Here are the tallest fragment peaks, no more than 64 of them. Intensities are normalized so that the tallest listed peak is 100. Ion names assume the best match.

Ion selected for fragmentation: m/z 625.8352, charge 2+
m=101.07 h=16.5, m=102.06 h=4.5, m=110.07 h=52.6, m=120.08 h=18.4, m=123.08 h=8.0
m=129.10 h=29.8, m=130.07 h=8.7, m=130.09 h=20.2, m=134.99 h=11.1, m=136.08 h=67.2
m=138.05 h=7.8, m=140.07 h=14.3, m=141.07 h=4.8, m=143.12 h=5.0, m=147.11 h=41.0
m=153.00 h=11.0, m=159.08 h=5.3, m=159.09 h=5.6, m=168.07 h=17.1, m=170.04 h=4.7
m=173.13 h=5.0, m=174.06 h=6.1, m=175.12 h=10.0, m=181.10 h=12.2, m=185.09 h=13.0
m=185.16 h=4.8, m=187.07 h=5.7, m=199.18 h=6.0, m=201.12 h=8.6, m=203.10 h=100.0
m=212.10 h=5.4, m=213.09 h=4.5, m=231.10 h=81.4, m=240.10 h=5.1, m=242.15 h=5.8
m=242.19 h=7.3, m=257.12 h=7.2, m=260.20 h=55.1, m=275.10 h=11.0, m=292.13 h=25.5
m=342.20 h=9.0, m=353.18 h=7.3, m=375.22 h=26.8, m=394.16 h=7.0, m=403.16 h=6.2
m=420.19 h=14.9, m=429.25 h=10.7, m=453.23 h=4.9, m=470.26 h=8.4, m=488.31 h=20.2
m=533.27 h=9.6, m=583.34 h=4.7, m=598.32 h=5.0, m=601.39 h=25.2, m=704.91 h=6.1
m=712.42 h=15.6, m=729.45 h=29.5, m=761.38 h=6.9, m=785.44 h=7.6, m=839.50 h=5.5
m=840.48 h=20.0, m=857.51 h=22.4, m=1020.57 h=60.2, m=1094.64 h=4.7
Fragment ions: 147.11 is y1; 260.20 is y2; 375.22 is y3; 488.31 is y4; 601.39 is y5; 729.45 is y6; 857.51 is y7; 1020.57 is y8; 231.10 is b2; 394.16 is b3; 129.10 is y1-H2O; 130.09 is y1-NH3; 242.19 is y2-H2O; 712.42 is y6-NH3; 839.50 is y7-H2O; 840.48 is y7-NH3; 213.09 is b2-H2O; 203.10 is a2; 242.15 is internal QL; 257.12 is internal QQ; 292.13 is internal YQ; 342.20 is internal LLD; 420.19 is internal YQQ; 470.26 is internal QLLD; 533.27 is internal YQQL; 101.07 is Imm-Q; 102.06 is Imm-E; 136.08 is Imm-Y
Putative IDs:
1. TEYQQLLDIK (0.99)
Calculated mass: 1249.6554 Da
Explained intensity: 69%
Backbone bonds with an ion: 8 of 9
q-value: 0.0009
Protein match: Keratin, type I cytoskeletal 10 (KRT10, P13645)
Residues: 430-439
Precursor neutral mass: 1249.656 Da
Specificity: one end was not made by the enzyme
Stretches of unproven order: T1-E2

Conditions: Derived from Nicotiana benthamiana. Experimental condition: material: leaf; extract: streptavidin-enriched biotinylated proteins; treatment: biotin labelling; method: Q Exactive HF, top7; pooled peak list. Proteins were digested with trypsin. Multiply charged fragments may be listed at their singly charged m/z, since the data were charge-deconvoluted.